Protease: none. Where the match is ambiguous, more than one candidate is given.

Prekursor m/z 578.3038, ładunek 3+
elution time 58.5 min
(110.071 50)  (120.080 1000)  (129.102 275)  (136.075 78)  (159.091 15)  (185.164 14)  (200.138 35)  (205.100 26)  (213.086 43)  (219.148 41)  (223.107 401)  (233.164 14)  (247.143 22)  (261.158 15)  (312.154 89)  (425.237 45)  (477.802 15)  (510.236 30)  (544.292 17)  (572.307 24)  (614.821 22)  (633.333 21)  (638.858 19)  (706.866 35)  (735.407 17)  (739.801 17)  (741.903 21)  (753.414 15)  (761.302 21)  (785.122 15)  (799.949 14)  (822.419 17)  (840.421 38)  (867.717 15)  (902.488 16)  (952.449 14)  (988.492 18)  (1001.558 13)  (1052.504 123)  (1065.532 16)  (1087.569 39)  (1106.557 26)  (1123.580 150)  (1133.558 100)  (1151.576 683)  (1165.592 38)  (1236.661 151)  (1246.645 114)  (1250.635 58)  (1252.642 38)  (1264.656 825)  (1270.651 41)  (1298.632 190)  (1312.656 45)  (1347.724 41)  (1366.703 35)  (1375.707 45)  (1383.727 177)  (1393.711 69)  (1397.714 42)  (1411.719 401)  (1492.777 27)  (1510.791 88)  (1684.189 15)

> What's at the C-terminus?
Glycine, G.

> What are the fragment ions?
imm(F) (120.080), b11+ (1264.656), b10+ (1151.576), y2+ (223.107), b12+ (1411.719), a12+ (1383.727), a11+ (1236.661), a10+ (1123.580), b9+ (1052.504), b11-H2O+ (1246.645), b10-H2O+ (1133.558), int. PDV (312.154), b13+ (1510.791), imm(Y) (136.075), b12-H2O+ (1393.711), int. PDVI (425.237), int. PD (213.086), int. FV-CO (219.148), b12-CH4SO+ (1347.724), b10-CH4SO+ (1087.569), b7+ (840.421), b2+ (200.138), b4+ (510.236), b13-H2O+ (1492.777), int. PDVIF (572.307), int. FV (247.143), b7-H2O+ (822.419), int. IF (261.158), int. IF-CO (233.164)

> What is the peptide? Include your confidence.
1. AKM(+15.99)YKTTPDVIFVFG 98%

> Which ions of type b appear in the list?
b2, b4, b7, b9, b10, b11, b12 and b13.

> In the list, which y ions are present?
y2.

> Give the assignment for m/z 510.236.
The peak at m/z 510.236 is assigned to b4+, which represents the first 4 residues (AKMY), charge 1+.